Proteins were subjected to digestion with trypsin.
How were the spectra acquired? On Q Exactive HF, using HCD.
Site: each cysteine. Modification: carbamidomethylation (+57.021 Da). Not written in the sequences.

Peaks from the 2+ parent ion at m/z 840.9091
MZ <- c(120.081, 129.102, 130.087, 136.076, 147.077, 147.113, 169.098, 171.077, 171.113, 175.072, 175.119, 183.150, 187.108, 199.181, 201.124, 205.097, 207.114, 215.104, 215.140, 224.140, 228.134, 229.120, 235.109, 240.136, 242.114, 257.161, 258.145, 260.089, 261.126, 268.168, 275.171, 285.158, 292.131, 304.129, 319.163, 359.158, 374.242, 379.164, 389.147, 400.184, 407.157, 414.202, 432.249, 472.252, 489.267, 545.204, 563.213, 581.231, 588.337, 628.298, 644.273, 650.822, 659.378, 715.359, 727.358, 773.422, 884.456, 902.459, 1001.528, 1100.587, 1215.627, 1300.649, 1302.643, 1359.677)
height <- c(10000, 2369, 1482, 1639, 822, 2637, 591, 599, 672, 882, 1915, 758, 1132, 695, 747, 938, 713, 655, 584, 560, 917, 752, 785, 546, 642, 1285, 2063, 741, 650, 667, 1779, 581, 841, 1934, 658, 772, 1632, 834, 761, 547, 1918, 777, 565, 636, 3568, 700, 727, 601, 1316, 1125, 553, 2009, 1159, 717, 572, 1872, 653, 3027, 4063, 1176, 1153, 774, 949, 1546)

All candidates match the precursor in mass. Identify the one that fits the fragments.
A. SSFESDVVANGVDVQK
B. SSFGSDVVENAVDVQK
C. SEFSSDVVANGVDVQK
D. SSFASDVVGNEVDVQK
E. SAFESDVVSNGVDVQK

SSFGSDVVENAVDVQK, labeled B. Matched fragment ions of the b and y series: 7 for A, 16 for B, 5 for C, 7 for D and 5 for E.

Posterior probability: 99%
Fragment annotation:
y1 +K	147.113
y2 +Q	275.171
y3 +V	374.242
y4 +D	489.267
y5 +V	588.337
y6 +A	659.378
y7 +N	773.422
y8 +E	902.459
y9 +V	1001.528
y10 +V	1100.587
y11 +D	1215.627
y12 +S	1302.643
y13 +G	1359.677
b2 +SS	175.072
b4 +FG	379.164
b6 +SD	581.231
y1-18	129.102
y1-17	130.087
y2-18	257.161
y2-17	258.145
y8-18	884.456
b3-18	304.129
b6-18	563.213
a2	147.077
internal AV	171.113
internal DV-28	187.108
internal VE-28	201.124
internal FG	205.097
internal SF-28	207.114
internal DV	215.104
internal VQ	228.134
internal VE	229.120
internal SF	235.109
internal GSD	260.089
internal NAV	285.158
internal SFG	292.131
internal GSDV	359.158
internal NAVD	400.184
internal FGSD	407.157
internal VENA	414.202
Imm-F	120.081